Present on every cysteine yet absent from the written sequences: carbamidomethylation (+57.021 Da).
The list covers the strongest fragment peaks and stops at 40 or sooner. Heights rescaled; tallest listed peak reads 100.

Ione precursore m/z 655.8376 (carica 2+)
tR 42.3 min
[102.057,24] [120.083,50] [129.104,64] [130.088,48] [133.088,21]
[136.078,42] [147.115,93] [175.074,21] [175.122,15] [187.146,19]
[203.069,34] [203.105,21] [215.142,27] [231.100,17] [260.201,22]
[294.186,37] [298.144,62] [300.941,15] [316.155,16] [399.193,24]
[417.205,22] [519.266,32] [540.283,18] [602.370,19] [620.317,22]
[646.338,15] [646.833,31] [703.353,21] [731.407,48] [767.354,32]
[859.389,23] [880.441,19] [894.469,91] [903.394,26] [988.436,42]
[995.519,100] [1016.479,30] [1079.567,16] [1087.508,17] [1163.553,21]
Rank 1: N(deam)SLTYEDQVIK [99%]
Chemical formula: C57H91N13O22; Calculated mass: 1309.6402 Da; Explained intensity: 60%; Bonds covered: 6 of 10; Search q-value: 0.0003
Peak assignments:
ion	m/z
immonium E	102.06
y1-18	129.10
y1-17	130.09
immonium Y	136.08
y1	147.12
a2	175.07
LT-28 internal	187.15
b2	203.07
LT internal	215.14
y2	260.20
b3-18	298.14
b3	316.16
b4-18	399.19
b4	417.21
parent-18^2+	646.83
y6	731.41
y7	894.47
y8	995.52

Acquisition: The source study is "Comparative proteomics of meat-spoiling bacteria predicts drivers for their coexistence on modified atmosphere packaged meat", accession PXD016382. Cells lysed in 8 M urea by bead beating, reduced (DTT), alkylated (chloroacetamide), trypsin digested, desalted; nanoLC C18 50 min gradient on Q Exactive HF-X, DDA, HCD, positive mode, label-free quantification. Sample details: material: bacterial cells; medium: meat simulation medium; time: exponential growth phase. Protease used: trypsin. Fragment spectra were generated by HCD and measured on Q Exactive HF-X.